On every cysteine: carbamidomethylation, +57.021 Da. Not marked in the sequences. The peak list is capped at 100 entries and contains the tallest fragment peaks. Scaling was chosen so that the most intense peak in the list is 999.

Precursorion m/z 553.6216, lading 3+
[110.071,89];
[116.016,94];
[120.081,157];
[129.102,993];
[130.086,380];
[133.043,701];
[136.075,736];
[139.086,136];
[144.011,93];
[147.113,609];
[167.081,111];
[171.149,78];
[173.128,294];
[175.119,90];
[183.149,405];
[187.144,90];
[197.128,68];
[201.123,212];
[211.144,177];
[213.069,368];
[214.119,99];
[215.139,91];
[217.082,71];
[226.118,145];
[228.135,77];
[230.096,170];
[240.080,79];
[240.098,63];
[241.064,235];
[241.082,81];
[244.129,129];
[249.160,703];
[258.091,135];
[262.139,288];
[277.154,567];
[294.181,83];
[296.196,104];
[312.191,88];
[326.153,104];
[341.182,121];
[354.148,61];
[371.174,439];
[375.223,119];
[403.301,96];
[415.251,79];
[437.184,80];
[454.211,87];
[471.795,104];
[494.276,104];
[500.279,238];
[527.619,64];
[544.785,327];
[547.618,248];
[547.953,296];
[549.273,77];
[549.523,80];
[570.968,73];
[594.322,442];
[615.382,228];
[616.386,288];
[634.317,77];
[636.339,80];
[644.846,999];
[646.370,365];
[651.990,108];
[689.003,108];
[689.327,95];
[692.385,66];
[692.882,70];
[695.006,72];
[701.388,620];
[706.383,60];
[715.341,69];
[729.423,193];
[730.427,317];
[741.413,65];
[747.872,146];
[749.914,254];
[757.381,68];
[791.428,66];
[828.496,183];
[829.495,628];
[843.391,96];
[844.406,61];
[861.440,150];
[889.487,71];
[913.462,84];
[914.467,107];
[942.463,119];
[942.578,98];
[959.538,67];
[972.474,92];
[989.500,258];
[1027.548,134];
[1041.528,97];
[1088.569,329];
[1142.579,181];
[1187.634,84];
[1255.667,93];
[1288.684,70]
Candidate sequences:
* CPLTVVQSRNELDK (confidence 99%)
Molecular formula: C69H119N21O24S
Matched intensity: 53%
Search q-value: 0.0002
Observed mass: 1657.843 Da
Residues whose order the peaks leave open: S8-E11
Labelled peaks: 147.113 y1+ | 262.139 y2+ | 375.223 y3+ | 861.440 y7+ | 989.500 y8+ | 1088.569 y9+ | 544.785 y9++ | 1187.634 y10+ | 594.322 y10++ | 1288.684 y11+ | 644.846 y11++ | 701.388 y12++ | 749.914 y13++ | 500.279 y13+++ | 258.091 b2+ | 371.174 b3+ | 129.102 y1-H2O+ | 130.086 y1-NH3+ | 244.129 y2-H2O+ | 757.381 y6-NH3+ | 972.474 y8-NH3+ | 636.339 y11-NH3++ | 692.385 y12-H2O++ | 240.080 b2-H2O+ | 454.211 b4-H2O+ | 747.872 b13-H2O++ | 133.043 a1+ | 230.096 a2+ | 547.618 precursor-H2O+++ | 173.128 internal TV-CO | 183.149 internal PL-CO | 187.144 internal LT-CO | 197.128 internal LT-H2O | 201.123 internal TV | 211.144 internal PL | 215.139 internal LT | 228.135 internal VQ | 294.181 internal PLT-H2O | 312.191 internal PLT | 547.953 precursor-H2O+++ isotope | 692.882 y12-H2O++ isotope

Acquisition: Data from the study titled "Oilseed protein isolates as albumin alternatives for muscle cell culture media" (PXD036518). Sample conditions: organism: Glycine max; material: soybean protein isolate; extract: alkaline extraction, acid precipitation, soluble at pH 7.2, ultrafiltration 3 kDa. The protease used was trypsin. Instrument = Orbitrap Exploris 480; fragmentation = HCD.